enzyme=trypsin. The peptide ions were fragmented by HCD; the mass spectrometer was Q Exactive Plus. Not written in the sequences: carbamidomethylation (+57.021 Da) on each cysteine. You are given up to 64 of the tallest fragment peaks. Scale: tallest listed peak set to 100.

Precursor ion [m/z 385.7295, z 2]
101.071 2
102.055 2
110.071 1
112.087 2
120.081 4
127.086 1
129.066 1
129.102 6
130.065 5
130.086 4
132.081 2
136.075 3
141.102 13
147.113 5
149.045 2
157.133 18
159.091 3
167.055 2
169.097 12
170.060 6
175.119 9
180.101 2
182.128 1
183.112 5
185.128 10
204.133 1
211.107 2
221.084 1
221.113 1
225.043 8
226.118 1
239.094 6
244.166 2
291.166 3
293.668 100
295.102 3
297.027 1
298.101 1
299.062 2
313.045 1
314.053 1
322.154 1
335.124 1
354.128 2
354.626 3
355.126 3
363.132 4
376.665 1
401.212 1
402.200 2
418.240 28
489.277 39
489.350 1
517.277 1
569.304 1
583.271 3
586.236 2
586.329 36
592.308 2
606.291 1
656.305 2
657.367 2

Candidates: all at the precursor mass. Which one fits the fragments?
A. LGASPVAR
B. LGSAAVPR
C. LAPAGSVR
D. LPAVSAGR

Option C: LAPAGSVR.

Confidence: 0.99
Ions assigned: int(AG-CO) = 101.071 | imm R-NH3 = 112.087 | int(AG) = 129.066 | int(AP-CO) = 141.102 | a2 = 157.133 | int(AP) = 169.097 | y1 = 175.119 | b2 = 185.128 | int(PAG) = 226.118 | y6++ = 293.668 | y4-NH3 = 401.212 | y4 = 418.240 | y5 = 489.277 | y6-NH3 = 569.304 | y6 = 586.329 | y7 = 657.367